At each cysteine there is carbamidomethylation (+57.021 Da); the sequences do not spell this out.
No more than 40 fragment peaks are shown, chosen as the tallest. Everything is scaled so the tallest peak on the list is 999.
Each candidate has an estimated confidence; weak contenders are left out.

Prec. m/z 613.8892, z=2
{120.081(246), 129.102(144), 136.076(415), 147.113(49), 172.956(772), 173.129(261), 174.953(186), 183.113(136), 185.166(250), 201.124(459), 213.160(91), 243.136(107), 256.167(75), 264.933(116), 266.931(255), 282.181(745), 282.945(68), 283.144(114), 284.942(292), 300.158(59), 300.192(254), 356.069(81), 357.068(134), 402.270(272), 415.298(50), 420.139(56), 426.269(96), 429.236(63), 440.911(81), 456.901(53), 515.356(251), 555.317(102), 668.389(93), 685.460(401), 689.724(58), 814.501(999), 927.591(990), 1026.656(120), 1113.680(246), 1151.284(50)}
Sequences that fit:
1. ISVIEAVIAALK | 99%
Mods: none | Monoisotopic mass: 1225.7646 Da | Precursor mass error: -0.6 ppm | Explained intensity: 64% | Cleavages seen: 8 of 11 | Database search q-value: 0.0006 | Protein: ATP synthase subunit delta, mitochondrial (Tb427.06.4990, P0DPG2) | Residues: 169-180 | Measured neutral mass: 1225.764 Da | Order taken from the database: A6-V7, A9-L11
Assignments:
{120.081(246) = ?, 129.102(144) = y1-H2O, 136.076(415) = ?, 147.113(49) = y1, 172.956(772) = ?, 173.129(261) = a2, 174.953(186) = ?, 183.113(136) = b2-H2O, 185.166(250) = int. VI-CO, 201.124(459) = b2, 213.160(91) = int. VI, 243.136(107) = int. IE, 256.167(75) = int. IAA, 264.933(116) = ?, 266.931(255) = ?, 282.181(745) = b3-H2O, 282.945(68) = ?, 283.144(114) = ?, 284.942(292) = ?, 300.158(59) = int. EAV, 300.192(254) = b3, 356.069(81) = ?, 357.068(134) = ?, 402.270(272) = y4, 415.298(50) = ?, 420.139(56) = ?, 426.269(96) = ?, 429.236(63) = int. SVIE, 440.911(81) = ?, 456.901(53) = ?, 515.356(251) = y5, 555.317(102) = ?, 668.389(93) = ?, 685.460(401) = y7, 689.724(58) = ?, 814.501(999) = y8, 927.591(990) = y9, 1026.656(120) = y10, 1113.680(246) = y11, 1151.284(50) = ?}

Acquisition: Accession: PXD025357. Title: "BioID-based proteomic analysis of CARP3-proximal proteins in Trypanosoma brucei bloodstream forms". Sampled organism(s): Trypanosoma brucei. Recorded for this sample: material: cells; time: bloodstream form. Proteins were digested with trypsin. Acquired on Q Exactive. Multiply charged fragments may be listed at their singly charged m/z, since the data were charge-deconvoluted.